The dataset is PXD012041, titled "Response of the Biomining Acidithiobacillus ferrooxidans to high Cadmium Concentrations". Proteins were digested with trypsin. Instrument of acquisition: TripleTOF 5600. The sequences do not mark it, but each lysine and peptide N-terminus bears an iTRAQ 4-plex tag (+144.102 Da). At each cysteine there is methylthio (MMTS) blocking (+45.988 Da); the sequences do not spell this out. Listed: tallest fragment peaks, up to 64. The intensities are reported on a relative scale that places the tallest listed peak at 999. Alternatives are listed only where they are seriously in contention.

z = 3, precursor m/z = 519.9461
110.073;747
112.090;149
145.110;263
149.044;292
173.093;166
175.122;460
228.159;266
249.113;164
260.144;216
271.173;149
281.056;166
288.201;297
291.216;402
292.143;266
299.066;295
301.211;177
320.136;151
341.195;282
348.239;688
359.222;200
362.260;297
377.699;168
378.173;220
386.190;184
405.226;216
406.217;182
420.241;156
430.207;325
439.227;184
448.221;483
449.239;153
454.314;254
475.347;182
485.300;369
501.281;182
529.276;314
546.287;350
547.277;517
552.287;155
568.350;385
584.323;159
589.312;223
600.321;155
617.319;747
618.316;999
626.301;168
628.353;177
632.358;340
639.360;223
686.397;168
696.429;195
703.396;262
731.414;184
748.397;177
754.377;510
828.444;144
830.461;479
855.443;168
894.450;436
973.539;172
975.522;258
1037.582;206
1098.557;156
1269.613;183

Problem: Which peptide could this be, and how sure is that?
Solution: M(ox)LINATHAEELR
Est. probability: 99%

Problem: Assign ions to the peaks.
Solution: 110.073 imm(H); 145.110 tag ion; 175.122 y1; 271.173 y2-NH3; 288.201 y2; 292.143 b1; 377.699 y6++; 405.226 b2; 454.314 b3-CH4SO; 546.287 y4; 617.319 y5; 632.358 b4; 703.396 b5; 754.377 y6; 855.443 y7

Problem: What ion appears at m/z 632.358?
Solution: The peak at m/z 632.358 is the ion b4, which here means the first 4 residues (MLIN), charge 1+.

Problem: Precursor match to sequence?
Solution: With a calculated m/z of 519.9440, the error comes to +4.0 ppm.

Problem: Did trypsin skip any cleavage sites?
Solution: No missed cleavages.